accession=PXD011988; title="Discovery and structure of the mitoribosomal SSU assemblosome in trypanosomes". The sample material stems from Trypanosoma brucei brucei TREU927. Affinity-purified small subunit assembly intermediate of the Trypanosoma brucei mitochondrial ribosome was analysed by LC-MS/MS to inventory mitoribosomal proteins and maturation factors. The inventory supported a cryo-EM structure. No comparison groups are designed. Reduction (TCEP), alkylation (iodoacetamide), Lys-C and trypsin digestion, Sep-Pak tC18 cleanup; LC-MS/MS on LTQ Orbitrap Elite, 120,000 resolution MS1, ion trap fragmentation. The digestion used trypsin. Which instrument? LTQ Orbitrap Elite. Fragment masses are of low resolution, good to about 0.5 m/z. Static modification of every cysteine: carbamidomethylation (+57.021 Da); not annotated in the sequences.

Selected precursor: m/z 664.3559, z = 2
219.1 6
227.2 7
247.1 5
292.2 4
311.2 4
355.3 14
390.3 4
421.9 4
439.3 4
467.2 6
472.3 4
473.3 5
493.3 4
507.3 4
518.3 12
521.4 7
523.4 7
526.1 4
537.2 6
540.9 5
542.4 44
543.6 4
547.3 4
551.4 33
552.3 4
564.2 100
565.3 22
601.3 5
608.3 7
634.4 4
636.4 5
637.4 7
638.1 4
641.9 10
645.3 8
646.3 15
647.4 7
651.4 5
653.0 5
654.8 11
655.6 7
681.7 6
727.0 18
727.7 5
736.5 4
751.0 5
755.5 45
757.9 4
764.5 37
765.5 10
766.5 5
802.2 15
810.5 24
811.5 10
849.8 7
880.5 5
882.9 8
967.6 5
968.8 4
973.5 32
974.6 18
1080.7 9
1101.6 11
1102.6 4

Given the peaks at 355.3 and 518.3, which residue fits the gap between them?
Gap: 163.0 | Match: tyrosine (Y) | Residue mass: 163.1

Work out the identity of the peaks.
{"y3 +YER": 467.2, "y4 +P": 564.2, "y6 +FV": 810.5, "y7 +Y": 973.5, "y8 +Q": 1101.6, "y8++": 551.4, "b2 +IL": 227.2, "b3 +Q": 355.3, "b4 +Y": 518.3, "b6 +FV": 764.5, "y4-NH3": 547.3, "y5-H2O": 645.3, "y5-NH3": 646.3, "y8-H2O++": 542.4, "a5": 637.4, "y4 isotope": 565.3, "b6 isotope": 765.5, "y6 isotope": 811.5, "y7 isotope": 974.6, "y8 isotope": 1102.6}

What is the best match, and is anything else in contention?
ILQYFVPYER
Reliability: very high

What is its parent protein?
Peptidyl-prolyl cis-trans isomerase (Tb07.28B13.640, Q57WF8), residues 15 to 24.